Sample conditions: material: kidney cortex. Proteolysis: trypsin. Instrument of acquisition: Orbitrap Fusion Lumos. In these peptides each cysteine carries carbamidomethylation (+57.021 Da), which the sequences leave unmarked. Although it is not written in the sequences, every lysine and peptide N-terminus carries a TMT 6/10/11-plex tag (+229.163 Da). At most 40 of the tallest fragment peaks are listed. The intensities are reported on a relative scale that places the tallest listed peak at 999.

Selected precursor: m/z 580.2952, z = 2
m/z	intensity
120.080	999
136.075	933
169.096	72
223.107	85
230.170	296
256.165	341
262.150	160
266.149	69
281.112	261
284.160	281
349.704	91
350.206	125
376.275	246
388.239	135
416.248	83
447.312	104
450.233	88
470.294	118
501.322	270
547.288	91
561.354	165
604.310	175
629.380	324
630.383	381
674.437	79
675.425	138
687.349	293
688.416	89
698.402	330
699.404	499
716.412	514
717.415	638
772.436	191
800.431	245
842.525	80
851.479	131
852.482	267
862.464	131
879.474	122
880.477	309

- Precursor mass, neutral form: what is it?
  With 1.00728 as the proton mass, (m/z − 1.00728) × 2 = 1158.576 Da.

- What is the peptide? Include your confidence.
  1. GTLQSYFD, 0.98

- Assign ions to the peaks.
  120.080 -> imm(F); 136.075 -> imm(Y); 716.412 -> b5; 698.402 -> b5-H2O; 629.380 -> b4; 230.170 -> intact tag; 501.322 -> b3; 281.112 -> y2; 388.239 -> b2; 851.479 -> a6; 879.474 -> b6; 688.416 -> a5

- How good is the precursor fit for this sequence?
  Since the calculated m/z is 580.2953, the error works out to -0.1 ppm.

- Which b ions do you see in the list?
  b2, b3, b4, b5 and b6.